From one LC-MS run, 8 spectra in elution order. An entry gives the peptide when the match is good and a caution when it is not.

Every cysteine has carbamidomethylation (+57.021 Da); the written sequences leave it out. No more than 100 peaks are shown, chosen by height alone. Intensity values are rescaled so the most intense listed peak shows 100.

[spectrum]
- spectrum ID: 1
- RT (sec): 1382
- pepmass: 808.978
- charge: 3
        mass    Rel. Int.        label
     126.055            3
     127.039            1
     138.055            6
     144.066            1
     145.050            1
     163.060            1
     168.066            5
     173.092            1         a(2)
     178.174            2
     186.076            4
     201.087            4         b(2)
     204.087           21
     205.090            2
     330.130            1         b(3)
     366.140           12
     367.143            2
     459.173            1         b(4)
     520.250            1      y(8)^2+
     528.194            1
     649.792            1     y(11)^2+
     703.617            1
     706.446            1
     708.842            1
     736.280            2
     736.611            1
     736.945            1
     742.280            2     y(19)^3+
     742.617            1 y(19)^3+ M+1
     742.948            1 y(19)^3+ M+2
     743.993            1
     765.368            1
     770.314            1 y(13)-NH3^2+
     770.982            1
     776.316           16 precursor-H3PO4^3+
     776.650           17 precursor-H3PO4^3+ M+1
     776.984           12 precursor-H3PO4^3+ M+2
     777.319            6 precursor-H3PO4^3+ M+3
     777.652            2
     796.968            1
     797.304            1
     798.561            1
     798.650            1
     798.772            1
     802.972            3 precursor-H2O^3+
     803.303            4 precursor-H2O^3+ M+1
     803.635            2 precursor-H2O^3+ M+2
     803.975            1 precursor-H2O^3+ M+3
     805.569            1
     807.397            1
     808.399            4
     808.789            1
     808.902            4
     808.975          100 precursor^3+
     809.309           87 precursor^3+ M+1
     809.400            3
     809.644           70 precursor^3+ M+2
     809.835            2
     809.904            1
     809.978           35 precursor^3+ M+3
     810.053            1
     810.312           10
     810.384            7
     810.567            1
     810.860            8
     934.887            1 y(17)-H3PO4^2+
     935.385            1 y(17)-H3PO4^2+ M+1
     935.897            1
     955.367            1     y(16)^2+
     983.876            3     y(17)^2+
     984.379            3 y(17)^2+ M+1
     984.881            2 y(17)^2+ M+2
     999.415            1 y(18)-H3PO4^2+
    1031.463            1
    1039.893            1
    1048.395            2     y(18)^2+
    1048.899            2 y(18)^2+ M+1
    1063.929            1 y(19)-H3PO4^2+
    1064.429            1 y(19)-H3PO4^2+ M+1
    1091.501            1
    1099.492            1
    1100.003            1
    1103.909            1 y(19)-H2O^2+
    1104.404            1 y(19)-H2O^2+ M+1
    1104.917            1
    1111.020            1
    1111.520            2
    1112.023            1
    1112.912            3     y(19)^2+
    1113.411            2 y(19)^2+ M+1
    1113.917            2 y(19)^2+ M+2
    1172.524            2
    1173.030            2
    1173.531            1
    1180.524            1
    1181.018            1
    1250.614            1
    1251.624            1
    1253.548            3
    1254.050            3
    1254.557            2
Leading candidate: AEEEGGS[Phospho]EEEGSDRS[Phospho]PQESKK
Confidence in the match: 75%
Not ruled out: AEEEGGSEEEGS[Phospho]DRS[Phospho]PQESKK, probability 15%
The site of the modification is ambiguous.

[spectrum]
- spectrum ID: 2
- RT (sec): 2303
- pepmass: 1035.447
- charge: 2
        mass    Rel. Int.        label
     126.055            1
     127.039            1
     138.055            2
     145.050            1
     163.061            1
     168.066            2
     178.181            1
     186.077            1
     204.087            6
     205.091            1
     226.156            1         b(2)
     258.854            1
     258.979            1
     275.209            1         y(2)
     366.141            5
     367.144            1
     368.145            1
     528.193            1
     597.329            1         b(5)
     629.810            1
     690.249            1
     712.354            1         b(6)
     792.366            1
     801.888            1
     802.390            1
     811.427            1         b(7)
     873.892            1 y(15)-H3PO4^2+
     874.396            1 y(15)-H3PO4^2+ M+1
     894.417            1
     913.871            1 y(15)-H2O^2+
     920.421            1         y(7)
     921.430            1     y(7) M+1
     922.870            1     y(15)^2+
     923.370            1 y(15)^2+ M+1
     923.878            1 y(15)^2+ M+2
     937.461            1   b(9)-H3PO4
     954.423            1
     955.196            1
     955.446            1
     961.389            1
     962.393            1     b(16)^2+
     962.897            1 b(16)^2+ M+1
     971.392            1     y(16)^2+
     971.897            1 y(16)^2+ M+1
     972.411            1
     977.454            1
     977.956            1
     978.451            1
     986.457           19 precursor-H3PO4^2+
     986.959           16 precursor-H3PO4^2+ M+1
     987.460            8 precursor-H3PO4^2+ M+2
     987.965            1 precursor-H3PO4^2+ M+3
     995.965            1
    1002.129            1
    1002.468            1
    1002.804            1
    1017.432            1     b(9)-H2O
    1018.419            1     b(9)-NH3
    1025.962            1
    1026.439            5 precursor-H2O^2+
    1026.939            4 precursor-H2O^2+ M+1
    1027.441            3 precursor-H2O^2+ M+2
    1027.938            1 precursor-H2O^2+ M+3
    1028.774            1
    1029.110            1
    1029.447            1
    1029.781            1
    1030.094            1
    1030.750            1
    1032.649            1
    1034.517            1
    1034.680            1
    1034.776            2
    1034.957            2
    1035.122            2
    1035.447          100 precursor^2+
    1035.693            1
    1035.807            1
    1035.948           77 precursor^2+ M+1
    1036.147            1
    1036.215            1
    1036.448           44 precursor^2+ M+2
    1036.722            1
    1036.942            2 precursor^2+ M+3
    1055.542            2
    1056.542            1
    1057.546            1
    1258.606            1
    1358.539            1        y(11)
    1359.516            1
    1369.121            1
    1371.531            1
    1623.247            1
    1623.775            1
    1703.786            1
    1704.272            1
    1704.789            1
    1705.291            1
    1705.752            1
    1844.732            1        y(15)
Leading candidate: KPEIEDVGS[Phospho]DEEEEEKK
Confidence in the match: 80%

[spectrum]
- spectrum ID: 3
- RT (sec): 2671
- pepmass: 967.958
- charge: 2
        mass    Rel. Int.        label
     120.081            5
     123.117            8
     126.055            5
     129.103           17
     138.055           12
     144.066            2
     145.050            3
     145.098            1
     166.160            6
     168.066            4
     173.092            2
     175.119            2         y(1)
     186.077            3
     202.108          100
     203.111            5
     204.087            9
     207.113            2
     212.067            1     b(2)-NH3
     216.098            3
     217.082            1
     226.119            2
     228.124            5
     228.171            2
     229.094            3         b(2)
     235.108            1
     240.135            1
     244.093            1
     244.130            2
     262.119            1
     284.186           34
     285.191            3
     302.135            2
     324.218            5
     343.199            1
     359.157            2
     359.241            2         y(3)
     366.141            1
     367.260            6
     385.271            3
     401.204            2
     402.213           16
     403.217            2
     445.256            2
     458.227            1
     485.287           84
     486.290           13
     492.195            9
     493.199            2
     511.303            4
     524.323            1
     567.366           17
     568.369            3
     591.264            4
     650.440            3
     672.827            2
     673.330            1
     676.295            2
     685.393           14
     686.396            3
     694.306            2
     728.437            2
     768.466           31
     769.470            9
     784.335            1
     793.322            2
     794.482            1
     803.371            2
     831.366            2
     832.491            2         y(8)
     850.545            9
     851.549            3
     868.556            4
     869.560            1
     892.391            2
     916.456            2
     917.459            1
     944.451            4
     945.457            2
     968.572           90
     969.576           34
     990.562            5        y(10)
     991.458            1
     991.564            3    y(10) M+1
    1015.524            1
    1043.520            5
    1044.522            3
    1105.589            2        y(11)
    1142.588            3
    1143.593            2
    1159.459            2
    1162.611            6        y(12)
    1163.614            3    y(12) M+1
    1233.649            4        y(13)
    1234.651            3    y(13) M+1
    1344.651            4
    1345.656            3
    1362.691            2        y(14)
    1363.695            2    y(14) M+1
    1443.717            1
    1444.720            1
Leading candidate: NNTNEEAGDGTTTATVLAR
Confidence in the match: 90%
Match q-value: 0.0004
Specificity: one end was not made by the enzyme

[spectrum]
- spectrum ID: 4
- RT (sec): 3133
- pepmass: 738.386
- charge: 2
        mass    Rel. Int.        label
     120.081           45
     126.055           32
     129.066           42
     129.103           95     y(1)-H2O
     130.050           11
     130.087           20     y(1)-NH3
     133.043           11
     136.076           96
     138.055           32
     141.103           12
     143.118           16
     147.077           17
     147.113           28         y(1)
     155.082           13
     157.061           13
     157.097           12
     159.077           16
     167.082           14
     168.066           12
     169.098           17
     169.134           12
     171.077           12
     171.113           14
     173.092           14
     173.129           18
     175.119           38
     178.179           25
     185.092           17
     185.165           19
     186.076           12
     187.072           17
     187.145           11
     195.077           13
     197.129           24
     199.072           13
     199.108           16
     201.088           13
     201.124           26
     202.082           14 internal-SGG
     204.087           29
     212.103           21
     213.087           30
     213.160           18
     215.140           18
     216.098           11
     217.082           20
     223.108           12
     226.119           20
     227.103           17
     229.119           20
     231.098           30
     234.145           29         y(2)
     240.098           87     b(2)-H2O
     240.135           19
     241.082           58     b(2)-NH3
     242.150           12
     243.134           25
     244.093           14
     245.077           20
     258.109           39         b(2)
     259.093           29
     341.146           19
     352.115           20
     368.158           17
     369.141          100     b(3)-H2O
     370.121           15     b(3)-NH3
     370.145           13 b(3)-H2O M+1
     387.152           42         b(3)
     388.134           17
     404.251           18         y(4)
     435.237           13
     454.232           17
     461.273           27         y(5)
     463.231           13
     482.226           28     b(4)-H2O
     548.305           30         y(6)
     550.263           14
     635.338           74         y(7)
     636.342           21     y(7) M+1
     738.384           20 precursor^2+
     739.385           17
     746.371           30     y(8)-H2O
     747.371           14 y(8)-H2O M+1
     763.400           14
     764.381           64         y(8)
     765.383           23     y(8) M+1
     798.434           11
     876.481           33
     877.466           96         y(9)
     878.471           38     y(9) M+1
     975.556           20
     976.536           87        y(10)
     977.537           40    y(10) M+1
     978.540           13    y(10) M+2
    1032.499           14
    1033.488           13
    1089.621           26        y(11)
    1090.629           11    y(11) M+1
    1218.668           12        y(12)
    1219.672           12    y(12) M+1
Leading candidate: EQQ[Deamidated]IVIQ[Deamidated]SSGGLSK
Confidence in the match: 98%
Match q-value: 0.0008

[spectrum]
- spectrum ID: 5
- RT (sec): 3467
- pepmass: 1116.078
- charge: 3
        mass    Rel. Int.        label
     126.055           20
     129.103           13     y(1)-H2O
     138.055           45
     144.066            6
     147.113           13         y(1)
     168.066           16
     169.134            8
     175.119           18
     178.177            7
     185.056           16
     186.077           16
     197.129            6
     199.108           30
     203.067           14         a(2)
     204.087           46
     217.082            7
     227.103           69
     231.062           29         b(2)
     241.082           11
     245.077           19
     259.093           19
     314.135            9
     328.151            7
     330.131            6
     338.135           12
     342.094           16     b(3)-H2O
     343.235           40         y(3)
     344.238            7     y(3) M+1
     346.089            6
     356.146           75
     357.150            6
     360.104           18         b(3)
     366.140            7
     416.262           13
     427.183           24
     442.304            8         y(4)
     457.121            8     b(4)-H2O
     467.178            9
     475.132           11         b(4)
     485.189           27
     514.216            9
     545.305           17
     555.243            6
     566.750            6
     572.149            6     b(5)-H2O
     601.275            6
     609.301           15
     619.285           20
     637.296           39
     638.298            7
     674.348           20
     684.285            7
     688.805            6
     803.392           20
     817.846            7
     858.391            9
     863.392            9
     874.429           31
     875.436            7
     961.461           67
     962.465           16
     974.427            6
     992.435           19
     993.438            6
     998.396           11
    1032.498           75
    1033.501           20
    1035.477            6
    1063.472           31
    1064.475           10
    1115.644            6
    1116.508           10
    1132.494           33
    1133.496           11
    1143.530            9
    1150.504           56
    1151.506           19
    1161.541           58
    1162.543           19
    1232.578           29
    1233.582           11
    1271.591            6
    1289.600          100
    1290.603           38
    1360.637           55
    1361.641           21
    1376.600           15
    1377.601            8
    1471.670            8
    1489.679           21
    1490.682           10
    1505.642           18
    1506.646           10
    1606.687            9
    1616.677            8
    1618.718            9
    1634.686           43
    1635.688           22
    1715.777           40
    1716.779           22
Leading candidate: DDEDDEDDEDDDDDDFDEEETEEKVPVK
Confidence in the match: 90%
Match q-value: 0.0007
Specificity: one end was not made by the enzyme

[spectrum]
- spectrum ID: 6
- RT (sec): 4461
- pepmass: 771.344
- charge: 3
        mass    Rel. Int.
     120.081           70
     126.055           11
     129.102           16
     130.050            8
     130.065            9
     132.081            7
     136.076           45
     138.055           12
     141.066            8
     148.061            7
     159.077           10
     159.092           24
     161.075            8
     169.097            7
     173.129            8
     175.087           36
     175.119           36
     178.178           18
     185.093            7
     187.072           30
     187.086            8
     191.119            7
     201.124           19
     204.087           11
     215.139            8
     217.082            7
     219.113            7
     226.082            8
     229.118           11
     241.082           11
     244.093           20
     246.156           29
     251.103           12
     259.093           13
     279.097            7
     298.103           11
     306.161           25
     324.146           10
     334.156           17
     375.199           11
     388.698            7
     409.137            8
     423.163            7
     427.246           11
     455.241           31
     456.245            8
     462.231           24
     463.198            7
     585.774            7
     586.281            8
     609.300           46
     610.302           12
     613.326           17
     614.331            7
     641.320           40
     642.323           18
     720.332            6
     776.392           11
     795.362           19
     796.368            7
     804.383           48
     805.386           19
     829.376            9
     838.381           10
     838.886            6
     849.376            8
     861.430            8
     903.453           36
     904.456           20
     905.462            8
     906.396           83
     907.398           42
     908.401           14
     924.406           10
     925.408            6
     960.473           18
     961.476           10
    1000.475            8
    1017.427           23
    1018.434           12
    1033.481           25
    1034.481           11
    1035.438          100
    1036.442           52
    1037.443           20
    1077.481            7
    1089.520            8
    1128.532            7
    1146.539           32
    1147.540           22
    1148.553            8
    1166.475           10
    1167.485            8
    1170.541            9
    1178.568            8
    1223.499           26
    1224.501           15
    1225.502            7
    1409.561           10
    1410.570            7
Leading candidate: none found

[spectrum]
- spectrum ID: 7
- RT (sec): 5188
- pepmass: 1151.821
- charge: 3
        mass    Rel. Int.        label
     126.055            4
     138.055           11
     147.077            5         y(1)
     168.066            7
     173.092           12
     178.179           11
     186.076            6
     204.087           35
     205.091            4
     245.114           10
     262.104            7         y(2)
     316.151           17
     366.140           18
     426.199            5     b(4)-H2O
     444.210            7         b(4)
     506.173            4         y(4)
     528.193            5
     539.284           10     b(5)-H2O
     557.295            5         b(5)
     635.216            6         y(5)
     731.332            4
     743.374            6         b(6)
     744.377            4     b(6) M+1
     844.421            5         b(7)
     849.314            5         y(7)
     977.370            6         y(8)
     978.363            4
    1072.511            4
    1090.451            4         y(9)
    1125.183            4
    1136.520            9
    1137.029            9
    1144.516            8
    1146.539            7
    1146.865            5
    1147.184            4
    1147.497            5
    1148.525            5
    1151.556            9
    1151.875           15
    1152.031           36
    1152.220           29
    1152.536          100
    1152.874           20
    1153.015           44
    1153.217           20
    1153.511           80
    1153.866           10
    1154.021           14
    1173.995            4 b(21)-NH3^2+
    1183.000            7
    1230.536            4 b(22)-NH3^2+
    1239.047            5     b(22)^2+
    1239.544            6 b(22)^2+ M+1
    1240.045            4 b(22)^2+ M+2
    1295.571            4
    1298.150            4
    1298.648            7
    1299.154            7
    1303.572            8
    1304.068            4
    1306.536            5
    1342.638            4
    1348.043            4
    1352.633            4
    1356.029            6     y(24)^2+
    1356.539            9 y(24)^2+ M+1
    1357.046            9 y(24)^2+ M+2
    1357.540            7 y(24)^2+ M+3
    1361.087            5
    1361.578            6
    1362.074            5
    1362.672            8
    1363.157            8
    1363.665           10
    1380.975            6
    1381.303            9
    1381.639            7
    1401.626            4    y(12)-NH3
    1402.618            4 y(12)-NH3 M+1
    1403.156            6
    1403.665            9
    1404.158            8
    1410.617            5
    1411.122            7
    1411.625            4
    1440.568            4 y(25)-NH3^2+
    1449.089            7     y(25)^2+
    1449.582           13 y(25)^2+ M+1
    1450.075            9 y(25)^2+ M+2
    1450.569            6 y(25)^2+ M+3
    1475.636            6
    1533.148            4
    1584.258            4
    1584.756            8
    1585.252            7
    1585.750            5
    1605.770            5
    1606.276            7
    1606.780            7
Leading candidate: DNLTLWTSDMQ[Deamidated]GDGEEQNKEALQDVEDEN[Deamidated]Q
Confidence in the match: 65%
Not ruled out: DNLTLWTSDMQGDGEEQ[Deamidated]NKEALQDVEDEN[Deamidated]Q, probability 15%; DNLTLWTSDMQ[Deamidated]GDGEEQNKEALQDVEDENQ[Deamidated], probability 5%
The site of the modification is ambiguous.

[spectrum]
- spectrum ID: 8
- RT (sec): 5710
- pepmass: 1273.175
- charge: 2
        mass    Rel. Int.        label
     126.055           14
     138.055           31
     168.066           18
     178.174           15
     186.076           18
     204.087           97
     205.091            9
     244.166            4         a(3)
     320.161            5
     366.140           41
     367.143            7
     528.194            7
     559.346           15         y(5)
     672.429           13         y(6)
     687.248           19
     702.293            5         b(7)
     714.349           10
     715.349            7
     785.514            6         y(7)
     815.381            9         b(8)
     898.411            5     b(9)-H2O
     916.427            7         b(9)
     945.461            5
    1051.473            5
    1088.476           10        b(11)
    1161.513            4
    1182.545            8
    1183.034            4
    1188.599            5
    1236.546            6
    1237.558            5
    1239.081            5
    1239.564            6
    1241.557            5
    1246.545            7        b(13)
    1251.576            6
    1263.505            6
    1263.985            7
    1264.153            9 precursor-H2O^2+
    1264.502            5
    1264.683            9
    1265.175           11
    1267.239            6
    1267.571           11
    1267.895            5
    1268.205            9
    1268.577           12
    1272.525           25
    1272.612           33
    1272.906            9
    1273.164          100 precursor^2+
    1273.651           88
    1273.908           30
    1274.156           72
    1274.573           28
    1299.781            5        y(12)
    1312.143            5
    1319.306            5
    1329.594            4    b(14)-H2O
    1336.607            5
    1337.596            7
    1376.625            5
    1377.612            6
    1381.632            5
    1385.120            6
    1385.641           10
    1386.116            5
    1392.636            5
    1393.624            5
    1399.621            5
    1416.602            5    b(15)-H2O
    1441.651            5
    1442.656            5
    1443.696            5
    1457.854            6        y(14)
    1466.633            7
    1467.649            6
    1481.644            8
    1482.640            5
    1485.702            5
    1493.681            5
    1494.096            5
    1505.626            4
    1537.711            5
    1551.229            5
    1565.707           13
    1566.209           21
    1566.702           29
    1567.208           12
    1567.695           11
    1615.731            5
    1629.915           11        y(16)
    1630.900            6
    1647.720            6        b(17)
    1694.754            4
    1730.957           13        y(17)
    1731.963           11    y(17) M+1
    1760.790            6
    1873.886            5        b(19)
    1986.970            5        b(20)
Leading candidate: VATAQ[Deamidated]DDITGDGTTSNVLIIGELLK
Confidence in the match: 80%

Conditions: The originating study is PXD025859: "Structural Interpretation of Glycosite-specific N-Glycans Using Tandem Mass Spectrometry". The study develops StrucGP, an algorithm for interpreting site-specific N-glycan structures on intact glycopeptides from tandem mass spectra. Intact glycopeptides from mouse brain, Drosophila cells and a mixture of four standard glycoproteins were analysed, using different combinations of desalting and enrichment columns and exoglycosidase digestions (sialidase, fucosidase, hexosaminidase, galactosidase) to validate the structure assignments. The proteins underwent trypsin digestion. For these measurements the instrument was Orbitrap Fusion Lumos and fragmentation was done by HCD.